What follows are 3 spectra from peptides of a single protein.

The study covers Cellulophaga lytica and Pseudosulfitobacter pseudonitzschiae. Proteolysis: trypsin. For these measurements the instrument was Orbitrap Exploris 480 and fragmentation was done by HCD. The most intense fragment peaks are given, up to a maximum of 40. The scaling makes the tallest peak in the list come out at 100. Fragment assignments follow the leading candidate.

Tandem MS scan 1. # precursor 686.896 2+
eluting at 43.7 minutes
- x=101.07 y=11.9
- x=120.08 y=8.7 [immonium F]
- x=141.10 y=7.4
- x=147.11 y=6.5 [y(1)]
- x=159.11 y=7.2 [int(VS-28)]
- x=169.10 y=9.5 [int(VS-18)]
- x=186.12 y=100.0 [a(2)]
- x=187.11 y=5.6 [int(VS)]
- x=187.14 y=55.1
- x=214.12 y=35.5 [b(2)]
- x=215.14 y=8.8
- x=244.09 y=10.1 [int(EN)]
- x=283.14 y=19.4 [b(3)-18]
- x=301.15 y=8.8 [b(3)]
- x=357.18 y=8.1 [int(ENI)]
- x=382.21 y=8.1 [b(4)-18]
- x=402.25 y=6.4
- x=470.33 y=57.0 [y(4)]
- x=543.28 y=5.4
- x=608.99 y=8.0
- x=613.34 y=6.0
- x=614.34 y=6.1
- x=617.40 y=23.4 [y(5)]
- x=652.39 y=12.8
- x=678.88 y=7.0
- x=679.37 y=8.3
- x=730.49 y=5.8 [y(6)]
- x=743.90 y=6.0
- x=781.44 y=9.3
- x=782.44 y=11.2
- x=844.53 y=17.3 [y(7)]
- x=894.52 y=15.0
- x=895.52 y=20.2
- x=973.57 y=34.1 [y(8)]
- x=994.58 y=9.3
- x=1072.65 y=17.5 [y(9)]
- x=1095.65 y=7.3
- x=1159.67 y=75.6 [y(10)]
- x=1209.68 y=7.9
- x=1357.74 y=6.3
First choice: NVSVENIFPLIK (prob. 0.99)

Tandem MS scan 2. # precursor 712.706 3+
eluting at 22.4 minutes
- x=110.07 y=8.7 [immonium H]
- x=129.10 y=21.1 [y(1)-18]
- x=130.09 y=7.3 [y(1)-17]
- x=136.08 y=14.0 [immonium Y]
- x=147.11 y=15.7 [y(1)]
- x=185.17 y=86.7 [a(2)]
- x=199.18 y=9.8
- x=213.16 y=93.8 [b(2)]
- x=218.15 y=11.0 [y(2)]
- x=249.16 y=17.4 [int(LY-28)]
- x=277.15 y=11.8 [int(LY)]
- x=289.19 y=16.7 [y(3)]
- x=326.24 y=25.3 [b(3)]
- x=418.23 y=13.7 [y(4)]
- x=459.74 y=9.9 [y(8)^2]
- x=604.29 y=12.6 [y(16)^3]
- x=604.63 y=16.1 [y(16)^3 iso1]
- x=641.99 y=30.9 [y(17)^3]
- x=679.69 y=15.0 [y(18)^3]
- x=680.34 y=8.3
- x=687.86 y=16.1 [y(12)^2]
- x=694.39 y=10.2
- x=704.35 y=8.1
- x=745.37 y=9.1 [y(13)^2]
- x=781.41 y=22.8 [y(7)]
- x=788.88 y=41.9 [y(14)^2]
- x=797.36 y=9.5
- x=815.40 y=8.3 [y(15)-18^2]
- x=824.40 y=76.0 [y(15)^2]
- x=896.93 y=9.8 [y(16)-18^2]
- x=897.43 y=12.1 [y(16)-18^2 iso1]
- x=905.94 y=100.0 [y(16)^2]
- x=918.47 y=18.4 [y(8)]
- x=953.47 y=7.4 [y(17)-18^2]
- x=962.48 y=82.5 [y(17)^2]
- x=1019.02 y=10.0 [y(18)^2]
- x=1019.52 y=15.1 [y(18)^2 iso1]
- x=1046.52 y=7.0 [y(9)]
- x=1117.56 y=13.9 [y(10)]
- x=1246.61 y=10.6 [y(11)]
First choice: VLLYASDKEAQHSYIEAAK (prob. 0.99)

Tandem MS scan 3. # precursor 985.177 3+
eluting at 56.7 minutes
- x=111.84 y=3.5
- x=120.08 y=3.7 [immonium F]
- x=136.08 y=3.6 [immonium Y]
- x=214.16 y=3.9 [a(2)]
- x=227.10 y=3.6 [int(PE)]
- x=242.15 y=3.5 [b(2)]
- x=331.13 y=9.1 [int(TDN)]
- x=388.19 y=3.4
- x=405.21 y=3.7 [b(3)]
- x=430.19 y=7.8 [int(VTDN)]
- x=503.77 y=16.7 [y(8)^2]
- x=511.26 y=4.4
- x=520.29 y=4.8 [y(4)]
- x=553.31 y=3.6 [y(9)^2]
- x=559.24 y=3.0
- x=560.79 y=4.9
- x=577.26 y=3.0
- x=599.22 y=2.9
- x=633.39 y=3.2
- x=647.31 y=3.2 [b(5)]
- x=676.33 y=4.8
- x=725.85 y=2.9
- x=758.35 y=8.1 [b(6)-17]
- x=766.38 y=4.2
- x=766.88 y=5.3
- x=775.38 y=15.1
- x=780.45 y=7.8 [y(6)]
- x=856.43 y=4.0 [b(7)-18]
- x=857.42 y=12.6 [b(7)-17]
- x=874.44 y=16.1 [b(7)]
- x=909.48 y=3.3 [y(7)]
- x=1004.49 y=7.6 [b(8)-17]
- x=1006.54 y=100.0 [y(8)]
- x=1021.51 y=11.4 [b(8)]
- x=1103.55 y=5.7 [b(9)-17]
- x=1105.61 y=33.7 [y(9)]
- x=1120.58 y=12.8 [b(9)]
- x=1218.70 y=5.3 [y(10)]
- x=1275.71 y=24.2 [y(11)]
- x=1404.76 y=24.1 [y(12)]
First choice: QLYQNQVFVTDNVEGIVPEFLTMLR (prob. 0.99)

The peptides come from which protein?
Chaperone protein HtpG (Celly_0492, F0R9Z8, Cellulophaga lytica).

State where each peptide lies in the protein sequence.
NVSVENIFPLIK (7-18), QLYQNQVFVTDNVEGIVPEFLTMLR (300-324), VLLYASDKEAQHSYIEAAK (433-451).

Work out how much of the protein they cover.
Out of 629 residues, 56; that is 9%.